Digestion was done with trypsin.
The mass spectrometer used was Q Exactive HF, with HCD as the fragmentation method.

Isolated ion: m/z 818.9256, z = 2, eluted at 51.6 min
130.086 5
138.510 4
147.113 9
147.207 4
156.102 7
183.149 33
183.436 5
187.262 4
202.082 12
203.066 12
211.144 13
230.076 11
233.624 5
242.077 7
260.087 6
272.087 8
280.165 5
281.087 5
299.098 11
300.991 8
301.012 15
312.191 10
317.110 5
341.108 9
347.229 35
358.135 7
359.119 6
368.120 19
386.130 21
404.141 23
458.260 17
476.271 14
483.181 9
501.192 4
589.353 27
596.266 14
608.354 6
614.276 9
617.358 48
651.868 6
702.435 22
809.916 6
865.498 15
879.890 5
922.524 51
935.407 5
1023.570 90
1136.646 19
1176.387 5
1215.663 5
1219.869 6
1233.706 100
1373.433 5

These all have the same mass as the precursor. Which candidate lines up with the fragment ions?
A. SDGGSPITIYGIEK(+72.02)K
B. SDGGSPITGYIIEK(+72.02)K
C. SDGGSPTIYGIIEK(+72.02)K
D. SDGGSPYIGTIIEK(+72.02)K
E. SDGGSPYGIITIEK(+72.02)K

Answer: B
Match counts for b and y ions: 15 for A, 18 for B, 15 for C, 14 for D and 12 for E.

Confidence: 90%
Peak assignments:
y1-NH3	130.086
y1	147.113
internal PI-CO	183.149
internal GGS	202.082
b2	203.066
internal PI	211.144
internal DGG	230.076
b3-H2O	242.077
b3	260.087
b4-H2O	299.098
internal PIT	312.191
b4	317.110
y2	347.229
b5-H2O	386.130
b5	404.141
y3-H2O	458.260
y3	476.271
b6-H2O	483.181
b6	501.192
y4	589.353
b7-H2O	596.266
y10-H2O++	608.354
b7	614.276
y10++	617.358
y11-H2O++	651.868
y5	702.435
prec-H2O++	809.916
y6	865.498
y7	922.524
b10	935.407
y8	1023.570
y9	1136.646
y10	1233.706